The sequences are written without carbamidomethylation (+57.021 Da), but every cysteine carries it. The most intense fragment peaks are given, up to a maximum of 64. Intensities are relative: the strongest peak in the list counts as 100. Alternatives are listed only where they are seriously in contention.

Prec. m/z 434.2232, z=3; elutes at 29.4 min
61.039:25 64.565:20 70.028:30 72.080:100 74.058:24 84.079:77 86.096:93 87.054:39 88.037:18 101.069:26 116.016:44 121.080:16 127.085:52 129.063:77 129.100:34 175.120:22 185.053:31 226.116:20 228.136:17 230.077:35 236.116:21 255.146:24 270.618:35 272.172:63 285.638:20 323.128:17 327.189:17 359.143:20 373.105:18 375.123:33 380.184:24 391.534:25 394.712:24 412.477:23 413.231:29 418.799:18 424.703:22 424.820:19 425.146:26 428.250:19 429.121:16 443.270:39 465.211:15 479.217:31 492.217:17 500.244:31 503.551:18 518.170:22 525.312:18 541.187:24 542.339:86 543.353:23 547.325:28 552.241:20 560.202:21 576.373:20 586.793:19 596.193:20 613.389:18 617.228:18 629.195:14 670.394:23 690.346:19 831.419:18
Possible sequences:
1. GAINDCGAVK[Carbamyl]PR, probability 90%
Molecular formula: C52H89N19O18S
Share of listed intensity explained: 34%
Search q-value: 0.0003
Residues whose order the peaks leave open: G1-A2, I3-C6
Assigned peaks:
175.120,y1
272.172,y2
443.270,y3
542.339,y4
613.389,y5
670.394,y6
586.793,y10 2+
391.534,y10 3+
255.146,y2-NH3
525.312,y4-NH3
327.189,y6-NH3 2+
101.069,a2
228.136,int(GAV)
72.080,immonium V
86.096,immonium L/I
87.054,immonium N

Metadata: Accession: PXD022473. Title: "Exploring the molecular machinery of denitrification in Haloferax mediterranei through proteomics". The sample under study is from Haloferax mediterranei ATCC 33500. The sample: strain: R-4 (ATCC 33500); material: membrane fraction (detergent micelles); genotype: wild type; treatment: anaerobic with 50 mM nitrate (denitrifying); time: 6 days anaerobic incubation; medium: 20% salt water with 0.5% yeast extract; extract: Triton X-100 solubilised membrane proteins; method: reversed-phase peptide LC, positive ESI QTOF, Auto MS/MS. The digesting enzyme was trypsin. These are CID spectra.